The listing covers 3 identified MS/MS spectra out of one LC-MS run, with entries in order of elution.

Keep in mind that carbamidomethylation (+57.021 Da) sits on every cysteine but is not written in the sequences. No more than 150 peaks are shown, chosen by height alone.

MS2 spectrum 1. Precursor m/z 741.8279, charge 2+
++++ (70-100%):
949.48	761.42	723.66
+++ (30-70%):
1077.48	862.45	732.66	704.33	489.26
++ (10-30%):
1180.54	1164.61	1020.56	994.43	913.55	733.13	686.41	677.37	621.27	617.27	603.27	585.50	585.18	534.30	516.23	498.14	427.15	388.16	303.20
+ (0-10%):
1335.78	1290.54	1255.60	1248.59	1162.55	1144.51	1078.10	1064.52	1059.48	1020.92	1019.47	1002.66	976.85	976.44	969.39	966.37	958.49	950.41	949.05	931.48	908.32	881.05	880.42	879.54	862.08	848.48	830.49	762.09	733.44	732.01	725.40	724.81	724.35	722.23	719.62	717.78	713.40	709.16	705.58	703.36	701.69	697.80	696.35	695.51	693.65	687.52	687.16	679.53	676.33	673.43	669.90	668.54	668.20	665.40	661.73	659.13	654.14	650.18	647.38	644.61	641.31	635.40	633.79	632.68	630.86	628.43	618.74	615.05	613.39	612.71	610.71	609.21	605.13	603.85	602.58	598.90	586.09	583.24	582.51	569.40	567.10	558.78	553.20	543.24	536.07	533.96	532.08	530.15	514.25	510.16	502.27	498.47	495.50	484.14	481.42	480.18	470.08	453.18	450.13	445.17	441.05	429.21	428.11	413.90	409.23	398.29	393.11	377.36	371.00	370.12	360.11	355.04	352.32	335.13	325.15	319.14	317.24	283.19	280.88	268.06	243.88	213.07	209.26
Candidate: SGSSSGASTGSQWGAR
Probability correct: 99%
Precursor mass error: -5.6 ppm; Share of listed intensity explained: 52%; Source protein: Uncharacterized protein (AB1Y20_013909, A0AB34IEI7)
Peak assignments: 303.20 [y3], 489.26 [y4], 617.27 [y5], 704.33 [y6], 761.42 [y7], 862.45 [y8], 949.48 [y9], 1020.56 [y10], 1077.48 [y11], 1164.61 [y12], 669.90 [y14^2], 319.14 [b4], 534.30 [b7], 621.27 [b8], 722.23 [b9], 994.43 [b12], 1180.54 [b13], 686.41 [y6-H2O], 931.48 [y9-H2O], 1059.48 [y11-H2O], 388.16 [b5-H2O], 445.17 [b6-H2O], 516.23 [b7-H2O], 603.27 [b8-H2O], 848.48 [b11-H2O], 976.44 [b12-H2O], 1162.55 [b13-H2O], 1290.54 [b15-H2O], 732.66 [precursor-H2O^2], 950.41 [y9 M+1]

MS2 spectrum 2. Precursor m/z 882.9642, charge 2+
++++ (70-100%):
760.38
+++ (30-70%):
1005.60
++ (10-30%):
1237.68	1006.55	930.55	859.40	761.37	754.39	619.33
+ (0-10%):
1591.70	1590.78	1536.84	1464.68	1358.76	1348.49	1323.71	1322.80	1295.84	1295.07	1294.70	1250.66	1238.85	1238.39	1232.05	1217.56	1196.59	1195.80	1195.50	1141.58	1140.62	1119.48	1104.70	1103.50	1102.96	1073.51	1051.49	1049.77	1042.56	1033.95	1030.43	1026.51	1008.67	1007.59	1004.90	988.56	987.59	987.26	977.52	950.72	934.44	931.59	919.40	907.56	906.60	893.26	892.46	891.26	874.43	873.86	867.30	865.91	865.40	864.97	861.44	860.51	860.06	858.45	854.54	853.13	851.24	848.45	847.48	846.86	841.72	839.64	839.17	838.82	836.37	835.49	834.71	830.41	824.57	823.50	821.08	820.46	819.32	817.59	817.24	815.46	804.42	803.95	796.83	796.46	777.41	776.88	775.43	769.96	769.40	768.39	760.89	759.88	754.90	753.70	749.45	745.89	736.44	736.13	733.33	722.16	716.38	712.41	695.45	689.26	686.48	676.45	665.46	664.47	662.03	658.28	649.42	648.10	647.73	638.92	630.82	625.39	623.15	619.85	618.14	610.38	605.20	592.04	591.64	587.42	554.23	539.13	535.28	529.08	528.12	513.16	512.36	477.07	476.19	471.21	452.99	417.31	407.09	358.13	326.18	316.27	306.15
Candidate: IVEEGPPIAVPQQTMR
Probability correct: 99%
Precursor mass error: -5.8 ppm; Share of listed intensity explained: 49%; Source protein: Acetyl-CoA carboxylase (AB1Y20_000719, A0AB34K683)
Peak assignments: 407.09 [y3], 760.38 [y6], 859.40 [y7], 930.55 [y8], 1140.62 [y10], 1237.68 [y11], 619.33 [y11^2], 1294.70 [y12], 712.41 [y13^2], 776.88 [y14^2], 835.49 [b8], 906.60 [b9], 1005.60 [b10], 987.59 [b10-H2O], 836.37 [b8 M+1], 907.56 [b9 M+1], 931.59 [y8 M+1], 1006.55 [b10 M+1], 1141.58 [y10 M+1]

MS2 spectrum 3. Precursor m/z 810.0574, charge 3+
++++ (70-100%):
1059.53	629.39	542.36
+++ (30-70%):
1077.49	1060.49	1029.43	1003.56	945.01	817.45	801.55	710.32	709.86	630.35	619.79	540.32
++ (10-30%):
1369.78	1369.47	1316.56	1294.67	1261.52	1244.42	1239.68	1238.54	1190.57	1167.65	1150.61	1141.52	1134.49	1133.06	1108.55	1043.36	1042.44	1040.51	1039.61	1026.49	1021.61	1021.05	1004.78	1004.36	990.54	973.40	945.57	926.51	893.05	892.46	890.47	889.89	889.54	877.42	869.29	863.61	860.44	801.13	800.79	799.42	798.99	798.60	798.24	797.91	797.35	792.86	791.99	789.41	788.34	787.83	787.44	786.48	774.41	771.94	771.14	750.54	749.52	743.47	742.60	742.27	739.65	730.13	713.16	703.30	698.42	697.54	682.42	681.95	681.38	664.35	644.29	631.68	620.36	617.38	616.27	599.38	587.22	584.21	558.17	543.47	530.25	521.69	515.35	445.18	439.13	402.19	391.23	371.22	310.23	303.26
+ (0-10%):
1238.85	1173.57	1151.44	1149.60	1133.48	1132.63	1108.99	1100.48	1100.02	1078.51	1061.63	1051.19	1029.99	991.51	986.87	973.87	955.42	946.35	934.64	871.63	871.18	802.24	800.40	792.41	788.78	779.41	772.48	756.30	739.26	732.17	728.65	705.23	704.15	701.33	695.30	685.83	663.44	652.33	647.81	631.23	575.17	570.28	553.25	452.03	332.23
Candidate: VLGTPTLDEIQAMNQNYTEYK
Probability correct: 99%
Precursor mass error: -5.1 ppm; Share of listed intensity explained: 25%; Source protein: Protein kinase domain-containing protein (AB1Y20_004484, A0AB34IY78)
Peak assignments: 310.23 [y2], 540.32 [y4], 703.30 [y5], 817.45 [y6], 1059.53 [y8], 1190.57 [y9], 1261.52 [y10], 695.30 [y11^2], 1029.43 [y17^2], 1108.55 [y19^2], 371.22 [b4], 926.51 [b9], 1039.61 [b10], 1167.65 [b11], 619.79 [b12^2], 1369.78 [b13], 742.60 [b14^2], 863.61 [b16^2], 945.01 [b17^2], 1042.44 [y8-NH3], 1173.57 [y9-NH3], 704.15 [y5 M+1], 1040.51 [b10 M+1], 1043.36 [y8-NH3 M+1], 1060.49 [y8 M+1]

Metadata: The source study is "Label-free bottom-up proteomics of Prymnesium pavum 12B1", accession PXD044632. Biological source: Prymnesium parvum. enzyme=trypsin. Acquisition: CID on Orbitrap Fusion. Expect fragment mass errors of up to 0.5 m/z.